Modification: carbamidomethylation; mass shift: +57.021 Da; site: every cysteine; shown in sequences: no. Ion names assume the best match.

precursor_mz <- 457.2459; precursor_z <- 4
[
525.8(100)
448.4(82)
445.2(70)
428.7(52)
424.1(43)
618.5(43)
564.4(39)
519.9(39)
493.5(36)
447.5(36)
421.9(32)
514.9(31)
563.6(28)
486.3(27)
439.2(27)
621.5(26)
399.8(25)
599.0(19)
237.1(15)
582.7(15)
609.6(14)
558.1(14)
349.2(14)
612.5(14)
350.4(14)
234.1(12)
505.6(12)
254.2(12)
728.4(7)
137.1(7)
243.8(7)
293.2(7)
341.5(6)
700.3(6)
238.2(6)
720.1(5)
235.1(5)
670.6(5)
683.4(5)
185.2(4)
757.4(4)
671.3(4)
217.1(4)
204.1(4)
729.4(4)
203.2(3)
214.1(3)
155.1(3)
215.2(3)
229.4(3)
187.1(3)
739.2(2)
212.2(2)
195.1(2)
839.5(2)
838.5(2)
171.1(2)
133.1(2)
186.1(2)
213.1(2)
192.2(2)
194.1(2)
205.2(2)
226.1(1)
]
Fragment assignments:
- 525.8: y15+++
- 428.7: b8++
- 564.4: y11++
- 493.5: y14+++ or b14+++
- 421.9: b12+++
- 514.9: y10++
- 563.6: y5 or b11++
- 486.3: b4 or y9++
- 621.5: y12++
- 399.8: b7++
- 558.1: b16+++
- 349.2: y3 or b3
- 612.5: y12-H2O++
- 234.1: b2-H2O
- 243.8: b4++
- 293.2: b5++
- 700.3: y6
- 683.4: y6-NH3
- 757.4: y7
- 155.1: y1
- 212.2: y2
- 195.1: y2-NH3
Proposed peptide: DK(+8.01)PHVNVGTIGHVDHGK(+8.01), probability 0.99
Molecular formula: C66[13C]12H124N22[15N]4O24; Calculated monoisotopic mass: 1824.9566 Da; Error: -1.1 ppm; Backbone bonds with an ion: 11 of 16; Protein match: Elongation factor Tu, mitochondrial (TUFM, P49411); Protein's organism: Homo sapiens; Order taken from the database: D1-K2, P3-H4, T9-I10, V13-H15

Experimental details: The sample was obtained from Homo sapiens. Sample conditions: strain: 293T; material: cell lysate; extract: streptavidin affinity purification. Proteins were cut into peptides with trypsin. Acquired on LTQ Orbitrap Velos. Fragment tolerance: 0.5 m/z.